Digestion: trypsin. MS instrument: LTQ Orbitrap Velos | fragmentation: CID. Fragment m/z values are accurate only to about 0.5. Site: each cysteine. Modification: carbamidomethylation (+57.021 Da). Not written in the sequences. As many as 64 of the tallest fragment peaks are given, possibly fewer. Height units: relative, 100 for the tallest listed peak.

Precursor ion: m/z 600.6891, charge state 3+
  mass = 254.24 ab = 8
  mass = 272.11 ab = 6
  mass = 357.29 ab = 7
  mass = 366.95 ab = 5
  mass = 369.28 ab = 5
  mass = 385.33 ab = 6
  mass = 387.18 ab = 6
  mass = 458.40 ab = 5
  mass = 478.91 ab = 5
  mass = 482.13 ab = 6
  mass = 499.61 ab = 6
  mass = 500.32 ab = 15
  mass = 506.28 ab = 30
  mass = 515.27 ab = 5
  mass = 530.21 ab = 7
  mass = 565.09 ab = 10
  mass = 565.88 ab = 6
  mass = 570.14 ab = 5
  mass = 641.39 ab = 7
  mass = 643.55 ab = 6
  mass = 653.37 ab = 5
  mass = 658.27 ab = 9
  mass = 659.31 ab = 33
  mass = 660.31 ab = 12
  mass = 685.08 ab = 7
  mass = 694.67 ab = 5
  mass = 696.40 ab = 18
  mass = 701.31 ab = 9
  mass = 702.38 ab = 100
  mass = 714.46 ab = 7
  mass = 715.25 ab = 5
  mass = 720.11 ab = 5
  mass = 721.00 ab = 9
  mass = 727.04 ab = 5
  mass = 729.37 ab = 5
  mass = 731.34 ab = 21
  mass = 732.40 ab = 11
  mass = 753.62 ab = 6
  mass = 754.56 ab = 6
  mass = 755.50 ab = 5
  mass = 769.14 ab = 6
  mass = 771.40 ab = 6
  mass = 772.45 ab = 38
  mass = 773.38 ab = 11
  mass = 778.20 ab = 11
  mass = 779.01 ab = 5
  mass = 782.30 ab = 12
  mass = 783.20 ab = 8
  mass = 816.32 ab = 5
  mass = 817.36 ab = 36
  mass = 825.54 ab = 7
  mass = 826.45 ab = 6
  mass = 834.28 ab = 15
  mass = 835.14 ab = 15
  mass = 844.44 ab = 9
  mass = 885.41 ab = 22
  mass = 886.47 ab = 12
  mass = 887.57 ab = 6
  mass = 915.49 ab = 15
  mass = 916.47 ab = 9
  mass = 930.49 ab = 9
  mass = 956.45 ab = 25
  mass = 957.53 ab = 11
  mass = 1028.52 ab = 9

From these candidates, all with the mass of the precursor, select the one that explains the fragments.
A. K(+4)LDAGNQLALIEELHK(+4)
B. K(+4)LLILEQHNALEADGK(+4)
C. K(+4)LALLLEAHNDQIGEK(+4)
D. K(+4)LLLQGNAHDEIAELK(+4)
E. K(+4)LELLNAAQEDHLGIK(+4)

A = K(+4)LDAGNQLALIEELHK(+4). How many b and y ions match? 18 for A, 6 for B, 5 for C, 7 for D and 5 for E.

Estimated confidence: 99%
Interpreted peaks:
m/z 772.45: y6
m/z 659.31: y5
m/z 506.28: b10-NH3(2+) or b10-H2O(2+)
m/z 956.45: y8
m/z 885.41: y7
m/z 731.34: b7
m/z 915.49: b9
m/z 834.28: y15(2+)
m/z 886.47: y7 13C
m/z 660.31: y5 13C
m/z 773.38: y6 13C
m/z 957.53: y8 13C
m/z 778.20: y14(2+)
m/z 732.40: b7 13C
m/z 844.44: b8
m/z 1028.52: b10
m/z 916.47: b9 13C
m/z 530.21: y4
m/z 641.39: y5-H2O
m/z 685.08: y12(2+)
m/z 458.40: b9(2+)
m/z 478.91: y8(2+)